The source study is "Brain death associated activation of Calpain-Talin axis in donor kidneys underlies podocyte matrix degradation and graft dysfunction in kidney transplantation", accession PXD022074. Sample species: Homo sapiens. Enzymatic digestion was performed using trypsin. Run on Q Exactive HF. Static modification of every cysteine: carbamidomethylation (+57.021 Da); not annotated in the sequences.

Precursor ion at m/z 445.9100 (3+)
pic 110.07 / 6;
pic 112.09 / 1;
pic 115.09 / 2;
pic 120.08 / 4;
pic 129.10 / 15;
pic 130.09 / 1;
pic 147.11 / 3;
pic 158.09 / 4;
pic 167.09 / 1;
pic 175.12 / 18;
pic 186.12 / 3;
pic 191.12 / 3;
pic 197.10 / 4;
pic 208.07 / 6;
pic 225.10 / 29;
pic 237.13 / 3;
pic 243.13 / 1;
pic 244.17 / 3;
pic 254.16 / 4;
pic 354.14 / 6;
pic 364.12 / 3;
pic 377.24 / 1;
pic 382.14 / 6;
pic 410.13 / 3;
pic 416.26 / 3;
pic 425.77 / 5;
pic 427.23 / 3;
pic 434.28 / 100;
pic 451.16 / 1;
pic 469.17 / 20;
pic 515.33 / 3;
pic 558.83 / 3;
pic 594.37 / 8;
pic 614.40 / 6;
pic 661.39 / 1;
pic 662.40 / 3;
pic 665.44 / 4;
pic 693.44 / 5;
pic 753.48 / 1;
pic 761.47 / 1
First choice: SHEDPRVVAAVR [0.99]
Theoretical neutral mass: 1334.7055 Da; Bond coverage: 7 of 11; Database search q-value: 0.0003
Explained peaks: 175.12 (y1); 416.26 (y4); 515.33 (y5); 614.40 (y6); 434.28 (y8++); 225.10 (b2); 354.14 (b3); 469.17 (b4); 158.09 (y1-NH3); 753.48 (y7-NH3); 377.24 (y7-NH3++); 425.77 (y8-NH3++); 451.16 (b4-H2O); 197.10 (a2); 254.16 (PR internal); 364.12 (HED-H2O internal); 382.14 (HED internal); 594.37 (PRVVAA internal); 110.07 (imm H); 112.09 (imm R-NH3)